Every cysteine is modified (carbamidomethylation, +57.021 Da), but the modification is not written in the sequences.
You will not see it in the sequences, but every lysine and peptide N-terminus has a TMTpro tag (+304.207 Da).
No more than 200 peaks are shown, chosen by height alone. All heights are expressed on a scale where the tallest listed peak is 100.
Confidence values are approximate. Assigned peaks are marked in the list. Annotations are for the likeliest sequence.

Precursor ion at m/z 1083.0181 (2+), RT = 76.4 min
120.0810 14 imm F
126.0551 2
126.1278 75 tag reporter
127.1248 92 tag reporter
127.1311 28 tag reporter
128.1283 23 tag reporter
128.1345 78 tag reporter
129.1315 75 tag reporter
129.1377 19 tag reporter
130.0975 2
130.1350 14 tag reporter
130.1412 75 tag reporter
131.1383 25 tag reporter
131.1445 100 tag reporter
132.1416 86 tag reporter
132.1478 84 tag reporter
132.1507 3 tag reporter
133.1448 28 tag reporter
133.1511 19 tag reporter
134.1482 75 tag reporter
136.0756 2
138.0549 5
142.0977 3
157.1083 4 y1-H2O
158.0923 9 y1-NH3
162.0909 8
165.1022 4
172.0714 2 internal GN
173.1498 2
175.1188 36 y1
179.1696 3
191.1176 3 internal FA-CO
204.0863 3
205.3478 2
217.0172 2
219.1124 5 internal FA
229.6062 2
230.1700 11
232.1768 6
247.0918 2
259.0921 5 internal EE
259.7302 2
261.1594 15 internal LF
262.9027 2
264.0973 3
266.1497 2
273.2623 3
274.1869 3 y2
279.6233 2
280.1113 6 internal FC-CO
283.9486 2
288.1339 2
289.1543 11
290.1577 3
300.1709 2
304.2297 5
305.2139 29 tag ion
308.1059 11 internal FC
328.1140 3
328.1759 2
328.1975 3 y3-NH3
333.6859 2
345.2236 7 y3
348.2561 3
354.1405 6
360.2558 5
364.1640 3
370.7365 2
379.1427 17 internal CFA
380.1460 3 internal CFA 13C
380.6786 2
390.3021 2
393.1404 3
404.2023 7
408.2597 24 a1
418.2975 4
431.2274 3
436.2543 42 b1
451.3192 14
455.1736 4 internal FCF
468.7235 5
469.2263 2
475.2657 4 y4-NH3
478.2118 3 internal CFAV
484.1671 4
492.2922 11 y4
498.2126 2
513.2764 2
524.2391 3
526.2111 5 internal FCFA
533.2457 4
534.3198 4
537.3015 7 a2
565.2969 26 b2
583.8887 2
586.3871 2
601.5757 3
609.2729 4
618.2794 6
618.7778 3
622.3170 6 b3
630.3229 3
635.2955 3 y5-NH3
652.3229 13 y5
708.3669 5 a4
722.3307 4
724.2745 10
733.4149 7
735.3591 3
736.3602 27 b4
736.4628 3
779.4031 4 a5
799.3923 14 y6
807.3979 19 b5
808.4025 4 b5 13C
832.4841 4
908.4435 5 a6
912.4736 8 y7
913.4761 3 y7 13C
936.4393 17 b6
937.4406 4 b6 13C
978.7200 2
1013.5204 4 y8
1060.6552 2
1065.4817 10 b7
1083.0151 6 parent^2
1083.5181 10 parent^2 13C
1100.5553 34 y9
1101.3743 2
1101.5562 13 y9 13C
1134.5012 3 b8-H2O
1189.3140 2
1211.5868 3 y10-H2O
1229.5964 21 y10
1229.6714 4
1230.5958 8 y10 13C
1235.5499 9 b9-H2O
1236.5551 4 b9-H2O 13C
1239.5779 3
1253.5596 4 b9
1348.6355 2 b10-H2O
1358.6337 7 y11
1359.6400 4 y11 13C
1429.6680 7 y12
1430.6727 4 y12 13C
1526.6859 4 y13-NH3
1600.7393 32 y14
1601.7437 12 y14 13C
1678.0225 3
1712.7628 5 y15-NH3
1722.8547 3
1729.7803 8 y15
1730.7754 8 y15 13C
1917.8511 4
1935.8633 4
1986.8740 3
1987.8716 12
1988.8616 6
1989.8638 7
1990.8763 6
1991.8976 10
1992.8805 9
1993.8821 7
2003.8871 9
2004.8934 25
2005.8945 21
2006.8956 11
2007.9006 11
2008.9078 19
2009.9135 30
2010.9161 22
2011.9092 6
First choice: MEGNAEESTLFCFAVR
P(correct): 0.99
Modified residues: only the fixed ones; Chemical formula: C87[13C]7H146N22[15N]2O30S2; Theoretical neutral mass: 2164.0254 Da; Bonds covered: 15 of 15; Source protein: Clathrin heavy chain 1 (Cltc, P11442); Residues: 206-221; Protein's organism: Rattus norvegicus

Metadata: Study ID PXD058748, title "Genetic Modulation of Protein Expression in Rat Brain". The sample comes from Rattus norvegicus. Recorded for this sample: material: whole brain. enzyme=trypsin. Precursors were fragmented using HCD; instrument: Orbitrap Fusion.